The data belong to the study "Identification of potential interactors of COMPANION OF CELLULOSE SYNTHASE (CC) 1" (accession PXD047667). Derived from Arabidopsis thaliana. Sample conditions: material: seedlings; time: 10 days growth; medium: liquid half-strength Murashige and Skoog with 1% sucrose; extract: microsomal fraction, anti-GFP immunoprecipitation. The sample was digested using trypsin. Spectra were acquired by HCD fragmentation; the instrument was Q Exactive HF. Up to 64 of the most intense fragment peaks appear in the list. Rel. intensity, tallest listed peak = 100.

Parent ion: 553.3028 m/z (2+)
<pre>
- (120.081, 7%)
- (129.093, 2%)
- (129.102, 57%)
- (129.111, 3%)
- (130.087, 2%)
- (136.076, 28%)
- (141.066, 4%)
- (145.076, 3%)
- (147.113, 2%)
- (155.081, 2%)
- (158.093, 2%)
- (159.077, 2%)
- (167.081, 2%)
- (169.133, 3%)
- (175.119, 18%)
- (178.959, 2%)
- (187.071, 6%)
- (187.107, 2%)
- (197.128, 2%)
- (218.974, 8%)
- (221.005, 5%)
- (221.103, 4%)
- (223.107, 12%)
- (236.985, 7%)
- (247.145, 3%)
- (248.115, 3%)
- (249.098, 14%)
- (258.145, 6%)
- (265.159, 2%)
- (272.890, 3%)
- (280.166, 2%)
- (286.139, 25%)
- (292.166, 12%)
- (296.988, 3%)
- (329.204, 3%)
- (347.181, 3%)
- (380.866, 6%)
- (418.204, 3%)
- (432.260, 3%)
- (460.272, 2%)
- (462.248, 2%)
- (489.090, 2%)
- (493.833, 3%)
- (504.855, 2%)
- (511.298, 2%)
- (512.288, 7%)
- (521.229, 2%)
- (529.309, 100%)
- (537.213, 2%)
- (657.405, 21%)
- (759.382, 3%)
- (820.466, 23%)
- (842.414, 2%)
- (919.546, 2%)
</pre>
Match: ADVYKPSLGR [0.99]
PTMs: none
Precursor error: -1.5 ppm
Intensity explained: 59%
Cleavages seen: 6 of 9
Marked peaks:
529.309	y(5)
136.076	imm. Y
286.139	b(3)
820.466	y(7)
657.405	y(6)
175.119	y(1)
292.166	YK internal
512.288	y(5)-NH3
258.145	a(3)
187.071	b(2)
329.204	y(6)++
432.260	y(4)
265.159	y(5)++
919.546	y(8)
158.093	y(1)-NH3
159.077	a(2)
511.298	y(5)-H2O
460.272	y(8)++